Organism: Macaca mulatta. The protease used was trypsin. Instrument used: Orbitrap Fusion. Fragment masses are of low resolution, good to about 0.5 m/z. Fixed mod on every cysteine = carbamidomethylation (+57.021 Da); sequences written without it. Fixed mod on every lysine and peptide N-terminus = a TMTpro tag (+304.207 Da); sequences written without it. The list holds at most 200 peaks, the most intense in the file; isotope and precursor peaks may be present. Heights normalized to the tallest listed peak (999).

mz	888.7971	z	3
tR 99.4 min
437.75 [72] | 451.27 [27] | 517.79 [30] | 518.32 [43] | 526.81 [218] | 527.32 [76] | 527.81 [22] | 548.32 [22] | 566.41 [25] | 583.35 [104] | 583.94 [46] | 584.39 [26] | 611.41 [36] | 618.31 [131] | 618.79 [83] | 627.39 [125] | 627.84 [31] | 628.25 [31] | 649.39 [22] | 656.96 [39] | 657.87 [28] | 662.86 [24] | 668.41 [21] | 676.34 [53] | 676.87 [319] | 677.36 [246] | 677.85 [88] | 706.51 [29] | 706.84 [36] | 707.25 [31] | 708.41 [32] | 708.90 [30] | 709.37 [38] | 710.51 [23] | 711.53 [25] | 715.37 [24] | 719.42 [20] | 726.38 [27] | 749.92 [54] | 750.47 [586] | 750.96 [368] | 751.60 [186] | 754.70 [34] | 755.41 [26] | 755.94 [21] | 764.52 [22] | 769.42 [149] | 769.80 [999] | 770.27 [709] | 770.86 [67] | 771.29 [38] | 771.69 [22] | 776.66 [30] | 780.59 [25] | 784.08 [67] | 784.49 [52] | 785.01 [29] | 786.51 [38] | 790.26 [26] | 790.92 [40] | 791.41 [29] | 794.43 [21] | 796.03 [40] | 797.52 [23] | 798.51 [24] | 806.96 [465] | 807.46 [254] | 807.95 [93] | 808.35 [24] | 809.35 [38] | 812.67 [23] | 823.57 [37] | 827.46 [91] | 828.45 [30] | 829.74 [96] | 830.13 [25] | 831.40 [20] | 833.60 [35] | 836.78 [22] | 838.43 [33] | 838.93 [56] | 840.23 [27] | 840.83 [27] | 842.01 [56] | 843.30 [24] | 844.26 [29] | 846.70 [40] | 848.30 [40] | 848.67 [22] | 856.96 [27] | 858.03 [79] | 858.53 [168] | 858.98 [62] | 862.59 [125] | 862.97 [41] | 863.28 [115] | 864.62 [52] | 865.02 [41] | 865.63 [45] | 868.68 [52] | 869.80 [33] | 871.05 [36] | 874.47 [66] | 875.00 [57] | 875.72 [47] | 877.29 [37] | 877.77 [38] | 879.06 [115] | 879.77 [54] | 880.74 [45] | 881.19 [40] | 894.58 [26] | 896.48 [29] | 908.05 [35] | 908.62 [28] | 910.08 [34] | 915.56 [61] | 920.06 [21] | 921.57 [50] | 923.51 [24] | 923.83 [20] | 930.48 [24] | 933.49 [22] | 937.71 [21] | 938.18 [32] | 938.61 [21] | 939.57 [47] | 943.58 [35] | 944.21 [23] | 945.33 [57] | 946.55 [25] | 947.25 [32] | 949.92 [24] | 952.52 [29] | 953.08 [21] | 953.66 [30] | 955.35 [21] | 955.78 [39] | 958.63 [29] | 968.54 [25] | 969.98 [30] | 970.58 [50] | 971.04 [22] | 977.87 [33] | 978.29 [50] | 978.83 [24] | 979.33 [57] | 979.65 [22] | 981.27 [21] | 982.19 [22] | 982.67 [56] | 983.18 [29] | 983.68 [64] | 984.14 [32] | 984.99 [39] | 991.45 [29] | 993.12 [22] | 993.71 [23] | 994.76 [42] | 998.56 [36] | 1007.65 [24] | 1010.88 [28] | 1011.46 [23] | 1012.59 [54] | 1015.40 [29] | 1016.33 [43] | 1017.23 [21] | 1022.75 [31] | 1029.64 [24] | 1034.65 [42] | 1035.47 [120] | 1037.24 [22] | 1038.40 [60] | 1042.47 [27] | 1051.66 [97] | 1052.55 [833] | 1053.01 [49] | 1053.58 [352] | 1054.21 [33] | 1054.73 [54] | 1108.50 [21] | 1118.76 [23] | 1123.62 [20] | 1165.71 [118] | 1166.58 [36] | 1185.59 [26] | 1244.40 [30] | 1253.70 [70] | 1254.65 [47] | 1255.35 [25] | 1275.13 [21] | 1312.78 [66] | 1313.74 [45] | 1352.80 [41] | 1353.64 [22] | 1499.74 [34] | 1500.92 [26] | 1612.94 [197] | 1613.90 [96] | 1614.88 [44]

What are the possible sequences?
AQGFTEDSIVFLPQTDKC (prob. 95%)

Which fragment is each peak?
526.81 = y6²⁺; 583.35 = y7²⁺; 611.41 = y2; 618.31 = b9-H2O²⁺; 627.39 = b9²⁺; 676.87 = b10²⁺; 750.47 = b11²⁺; 827.46 = y4; 828.45 = y4 isotope; 1035.47 = b7-H2O or y6-NH3; 1052.55 = y6; 1165.71 = y7; 1166.58 = y7 isotope; 1253.70 = b9; 1254.65 = b9 isotope; 1312.78 = y8; 1313.74 = y8 isotope; 1352.80 = b10; 1353.64 = b10 isotope; 1499.74 = b11; 1500.92 = b11 isotope; 1612.94 = b12; 1613.90 = b12 isotope

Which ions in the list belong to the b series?
b9, b10, b11 and b12.